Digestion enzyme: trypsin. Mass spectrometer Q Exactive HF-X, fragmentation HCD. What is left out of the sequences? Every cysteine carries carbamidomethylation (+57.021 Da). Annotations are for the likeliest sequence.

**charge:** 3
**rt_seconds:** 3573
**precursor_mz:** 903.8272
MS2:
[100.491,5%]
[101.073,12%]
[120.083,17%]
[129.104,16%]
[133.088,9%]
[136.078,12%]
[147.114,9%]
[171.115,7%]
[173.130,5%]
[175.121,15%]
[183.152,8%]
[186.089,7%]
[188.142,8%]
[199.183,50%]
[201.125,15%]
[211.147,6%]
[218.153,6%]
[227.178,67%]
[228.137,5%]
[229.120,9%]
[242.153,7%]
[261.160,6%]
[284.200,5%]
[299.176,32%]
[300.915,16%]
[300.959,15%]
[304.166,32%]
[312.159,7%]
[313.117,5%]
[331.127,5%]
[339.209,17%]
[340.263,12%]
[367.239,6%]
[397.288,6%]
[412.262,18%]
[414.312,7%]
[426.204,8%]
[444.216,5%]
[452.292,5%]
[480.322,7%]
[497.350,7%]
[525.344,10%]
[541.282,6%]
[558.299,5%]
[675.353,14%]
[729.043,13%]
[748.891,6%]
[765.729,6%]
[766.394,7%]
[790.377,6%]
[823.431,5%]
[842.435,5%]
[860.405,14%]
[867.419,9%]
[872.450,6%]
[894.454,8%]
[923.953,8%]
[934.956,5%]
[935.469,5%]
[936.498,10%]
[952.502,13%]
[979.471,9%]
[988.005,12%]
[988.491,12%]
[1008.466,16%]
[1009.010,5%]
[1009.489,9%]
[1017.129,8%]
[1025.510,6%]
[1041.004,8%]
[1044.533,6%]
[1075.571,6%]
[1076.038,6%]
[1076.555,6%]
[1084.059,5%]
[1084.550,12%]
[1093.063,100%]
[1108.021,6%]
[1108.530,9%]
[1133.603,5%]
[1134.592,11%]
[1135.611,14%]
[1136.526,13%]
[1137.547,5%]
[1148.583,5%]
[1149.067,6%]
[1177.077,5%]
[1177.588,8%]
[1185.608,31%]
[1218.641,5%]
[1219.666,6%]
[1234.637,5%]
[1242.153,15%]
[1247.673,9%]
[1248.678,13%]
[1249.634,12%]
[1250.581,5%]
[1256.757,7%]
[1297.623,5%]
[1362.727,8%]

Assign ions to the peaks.
175.121 y(1) +R, 304.166 y(2) +E, 675.353 y(5) +QKD, 790.377 y(6) +D, 1008.466 y(8) +SM, 1136.526 y(9) +Q, 867.419 y(14)²⁺, 923.953 y(15)²⁺ +L, 988.005 y(16)²⁺ +Q, 1044.533 y(17)²⁺ +I, 1093.063 y(18)²⁺ +P, 1185.608 y(20)²⁺ +GQ, 1242.153 y(21)²⁺ +I, 227.178 b(2) +LL, 340.263 b(3) +I, 397.288 b(4) +G, 525.344 b(5) +Q, 979.471 y(16)-NH3²⁺, 1084.059 y(18)-H2O²⁺, 1084.550 y(18)-NH3²⁺, 1148.583 y(19)-NH3²⁺, 1177.077 y(20)-NH3²⁺, 199.183 a(2), 497.350 a(5), 284.200 internal-LIG, 299.176 internal-IGQ, 339.209 internal-QPI, 412.262 internal-LIGQ, 452.292 internal-PIQL, 101.073 immonium Q, 1177.588 y(20)-NH3²⁺ M+1

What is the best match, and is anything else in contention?
LLIGQPIQLQENLLQSMDQKDER (confidence 99%)

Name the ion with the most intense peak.
The ion y(18)²⁺ gives the peak at m/z 1093.063; it corresponds to the last 18 residues (PIQLQENLLQSMDQKDER), charge 2+.

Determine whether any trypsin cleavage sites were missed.
1, located after K20.